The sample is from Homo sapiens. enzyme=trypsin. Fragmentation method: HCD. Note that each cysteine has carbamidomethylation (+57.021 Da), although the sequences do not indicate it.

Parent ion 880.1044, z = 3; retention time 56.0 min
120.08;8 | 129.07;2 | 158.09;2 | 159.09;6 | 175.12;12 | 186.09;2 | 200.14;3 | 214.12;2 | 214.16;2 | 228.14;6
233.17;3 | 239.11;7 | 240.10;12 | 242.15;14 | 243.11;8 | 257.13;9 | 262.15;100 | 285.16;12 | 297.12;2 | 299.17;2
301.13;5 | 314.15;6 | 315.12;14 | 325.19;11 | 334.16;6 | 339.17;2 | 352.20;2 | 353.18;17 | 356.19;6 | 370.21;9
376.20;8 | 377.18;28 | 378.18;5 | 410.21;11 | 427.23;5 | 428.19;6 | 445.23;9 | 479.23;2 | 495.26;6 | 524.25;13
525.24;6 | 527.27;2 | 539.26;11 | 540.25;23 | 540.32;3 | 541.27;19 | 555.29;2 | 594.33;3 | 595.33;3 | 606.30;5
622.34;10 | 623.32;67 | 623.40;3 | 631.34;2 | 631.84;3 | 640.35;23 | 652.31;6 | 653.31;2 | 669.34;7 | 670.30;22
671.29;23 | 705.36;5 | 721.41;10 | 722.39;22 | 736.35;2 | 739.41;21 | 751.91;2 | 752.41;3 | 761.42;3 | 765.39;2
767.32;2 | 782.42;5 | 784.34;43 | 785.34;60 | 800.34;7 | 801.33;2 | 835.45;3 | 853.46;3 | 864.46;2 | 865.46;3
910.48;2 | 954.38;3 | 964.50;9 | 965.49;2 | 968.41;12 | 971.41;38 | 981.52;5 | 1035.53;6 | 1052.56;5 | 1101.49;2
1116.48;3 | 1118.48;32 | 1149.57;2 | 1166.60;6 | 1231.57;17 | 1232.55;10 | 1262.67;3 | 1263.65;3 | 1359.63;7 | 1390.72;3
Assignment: QQIGNVVNQANLQLFWNMYN[Deamidated]SR 90%; QQIGNVVNQANLQLFWN[Deamidated]MYNSR 10%
These differ only in where the modification sits.
Calculated mass: 2637.2758 Da | Mass error: +5.9 ppm | Bonds covered: 20 of 21 | Protein match: Protein NDRG4 (NDRG4, Q9ULP0) | Location: 187-208 | Species: Homo sapiens | Order not shown by the fragments: none
Identified fragments for the first candidate:
- 120.08: immonium F
- 158.09: y1-NH3+
- 159.09: immonium W
- 175.12: y1+
- 186.09: internal-AN
- 200.14: internal-NL-CO
- 214.12: internal-NV
- 214.16: internal-QI-CO
- 228.14: internal-NL
- 239.11: b2-H2O+
- 240.10: b2-NH3+
- 242.15: internal-QI
- 243.11: internal-NQ
- 257.13: b2+
- 262.15: y2+
- 285.16: internal-IGN
- 299.17: internal-QIG
- 301.13: internal-WN
- 314.15: internal-NQA
- 334.16: internal-FW
- 352.20: b3-H2O+
- 353.18: b3-NH3+
- 356.19: internal-NLQ
- 370.21: b3+
- 377.18: y3+
- 410.21: b4-NH3+
- 427.23: b4+
- 428.19: internal-NQAN
- 524.25: b5-NH3+
- 540.25: y4+
- 541.27: b5+
- 622.34: b6-H2O+
- 623.32: b6-NH3+
- 640.35: b6+
- 671.29: y5+
- 721.41: b7-H2O+
- 722.39: b7-NH3+
- 739.41: b7+
- 767.32: y6-H2O+
- 785.34: y6+
- 835.45: b8-H2O+
- 853.46: b8+
- 954.38: y7-NH3+
- 964.50: b9-NH3+
- 971.41: y7+
- 981.52: b9+
- 1035.53: b10-NH3+
- 1052.56: b10+
- 1118.48: y8+
- 1149.57: b11-NH3+
- 1166.60: b11+
- 1231.57: y9+
- 1262.67: b12-NH3+
- 1359.63: y10+
- 1390.72: b13-NH3+